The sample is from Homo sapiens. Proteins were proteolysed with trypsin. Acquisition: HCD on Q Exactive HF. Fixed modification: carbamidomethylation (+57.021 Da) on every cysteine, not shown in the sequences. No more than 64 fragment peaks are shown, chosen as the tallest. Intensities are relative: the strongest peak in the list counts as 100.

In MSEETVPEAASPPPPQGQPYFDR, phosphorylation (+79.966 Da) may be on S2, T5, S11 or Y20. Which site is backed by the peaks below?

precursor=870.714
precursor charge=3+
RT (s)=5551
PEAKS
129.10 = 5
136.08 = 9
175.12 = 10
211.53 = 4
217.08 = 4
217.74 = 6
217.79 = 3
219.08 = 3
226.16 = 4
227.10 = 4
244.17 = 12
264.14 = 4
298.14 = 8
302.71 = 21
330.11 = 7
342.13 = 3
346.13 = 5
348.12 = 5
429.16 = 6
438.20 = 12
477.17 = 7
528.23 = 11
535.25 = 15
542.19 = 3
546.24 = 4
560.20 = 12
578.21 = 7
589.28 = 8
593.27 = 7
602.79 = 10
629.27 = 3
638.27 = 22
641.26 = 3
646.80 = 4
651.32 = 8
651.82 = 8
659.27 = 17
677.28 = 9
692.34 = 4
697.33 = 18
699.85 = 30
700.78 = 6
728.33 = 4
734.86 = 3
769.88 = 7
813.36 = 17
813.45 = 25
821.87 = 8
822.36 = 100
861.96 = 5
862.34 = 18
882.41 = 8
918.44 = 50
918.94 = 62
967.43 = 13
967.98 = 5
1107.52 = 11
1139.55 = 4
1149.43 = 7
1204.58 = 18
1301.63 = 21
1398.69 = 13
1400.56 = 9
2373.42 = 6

The peptide is MSEETVPEAAS[Phospho]PPPPQGQPYFDR, with the modification on S11. Modification at S11 explains b5 at 578.21, b6 at 677.28 and y17^2 at 967.43; modification at T5 does not. S11 accounts for b5 at 578.21, b6 at 677.28 and y17^2 at 967.43, which S2 cannot do. y5 at 697.33, y12^2 at 699.85 and y11 at 1301.63 can be matched with the modification on S11, but not with it on Y20.

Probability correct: 99%
Peak annotations: immonium Y (136.08); y1 (175.12); b2 (219.08); int PEA (298.14); b3-H2O (330.11); int SEE (346.13); b3 (348.12); b4 (477.17); b5-H2O (560.20); b5 (578.21); y10^2 (602.79); y11^2 (651.32); y11^2 M+1 (651.82); b6-H2O (659.27); b6 (677.28); y5 (697.33); y12^2 (699.85); y14-H3PO4^2 (769.88); y7 (882.41); y17-H3PO4^2 (918.44); y17-H3PO4^2 M+1 (918.94); y17^2 (967.43); y18-H3PO4^2 (967.98); y9 (1107.52); y10 (1204.58); y11 (1301.63); y12 (1398.69)